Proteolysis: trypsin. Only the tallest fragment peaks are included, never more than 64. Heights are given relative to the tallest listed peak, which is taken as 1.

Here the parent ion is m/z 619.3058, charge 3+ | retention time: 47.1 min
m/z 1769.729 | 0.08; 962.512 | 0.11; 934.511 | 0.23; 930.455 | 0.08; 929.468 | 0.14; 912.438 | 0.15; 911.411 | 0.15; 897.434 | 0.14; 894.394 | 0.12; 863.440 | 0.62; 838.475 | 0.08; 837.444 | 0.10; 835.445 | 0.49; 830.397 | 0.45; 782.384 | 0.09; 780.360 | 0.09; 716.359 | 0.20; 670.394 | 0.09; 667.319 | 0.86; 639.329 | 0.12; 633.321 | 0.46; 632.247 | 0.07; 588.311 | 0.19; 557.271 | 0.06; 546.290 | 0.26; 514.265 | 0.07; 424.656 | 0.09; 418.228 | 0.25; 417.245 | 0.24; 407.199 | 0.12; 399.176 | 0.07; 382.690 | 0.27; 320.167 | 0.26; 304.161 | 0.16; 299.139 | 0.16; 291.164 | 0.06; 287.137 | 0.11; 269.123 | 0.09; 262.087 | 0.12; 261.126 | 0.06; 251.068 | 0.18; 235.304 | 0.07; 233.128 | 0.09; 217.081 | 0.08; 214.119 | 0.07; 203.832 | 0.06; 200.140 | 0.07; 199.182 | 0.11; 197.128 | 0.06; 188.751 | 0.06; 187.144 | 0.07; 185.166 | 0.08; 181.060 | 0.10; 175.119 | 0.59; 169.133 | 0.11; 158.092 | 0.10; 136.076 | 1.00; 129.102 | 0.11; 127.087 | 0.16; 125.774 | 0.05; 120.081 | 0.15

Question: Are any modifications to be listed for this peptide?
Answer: Yes. To be listed: oxidation on M10.

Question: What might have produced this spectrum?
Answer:
* SYRPYPVVNM[+15.9949]SEIER	99%

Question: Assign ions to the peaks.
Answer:
136.076 → Imm-Y
158.092 → y1-NH3
169.133 → internal PV-CO
175.119 → y1
197.128 → internal PV
214.119 → internal VN
217.081 → internal SE
262.087 → internal NM[+15.9949]
287.137 → y2-NH3
304.161 → y2
382.690 → b6^2+
407.199 → b3
417.245 → y3
546.290 → y4
557.271 → internal PVVNM[+15.9949]
633.321 → y5
639.329 → a5
667.319 → b5
716.359 → y12-H2O^2+
780.360 → y6
830.397 → y7-CH4SO
835.445 → a7
863.440 → b7
894.394 → y7
929.468 → y8-CH4SO
934.511 → a8
962.512 → b8